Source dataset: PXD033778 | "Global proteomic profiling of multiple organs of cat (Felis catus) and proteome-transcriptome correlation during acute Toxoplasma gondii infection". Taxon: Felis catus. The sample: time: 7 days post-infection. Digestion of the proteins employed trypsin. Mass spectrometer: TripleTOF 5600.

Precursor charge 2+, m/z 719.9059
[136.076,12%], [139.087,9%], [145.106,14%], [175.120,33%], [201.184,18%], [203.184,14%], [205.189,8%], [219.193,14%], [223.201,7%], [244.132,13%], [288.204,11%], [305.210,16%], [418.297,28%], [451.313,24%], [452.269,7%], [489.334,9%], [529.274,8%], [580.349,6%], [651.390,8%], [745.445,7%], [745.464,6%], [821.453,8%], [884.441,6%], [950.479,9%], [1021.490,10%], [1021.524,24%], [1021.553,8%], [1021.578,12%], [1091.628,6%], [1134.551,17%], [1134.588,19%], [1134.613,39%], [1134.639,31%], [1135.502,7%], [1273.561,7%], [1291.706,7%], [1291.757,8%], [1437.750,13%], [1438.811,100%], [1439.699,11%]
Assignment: [iTRAQ8plex]-LAEALYIADR, probability 90%
PTMs: an iTRAQ 8-plex tag on the N-terminus | Monoisotopic mass: 1437.8134 Da | Error: -11.2 ppm | Explained intensity: 20% | Bond coverage: 4 of 9 | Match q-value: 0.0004 | Observed mass: 1437.797 Da | Order taken from the database: A4-D9
Explained peaks: 136.076 (immonium Y) | 175.120 (y1) | 418.297 (b1) | 489.334 (b2) | 821.453 (y7) | 950.479 (y8) | 1021.524 (y9)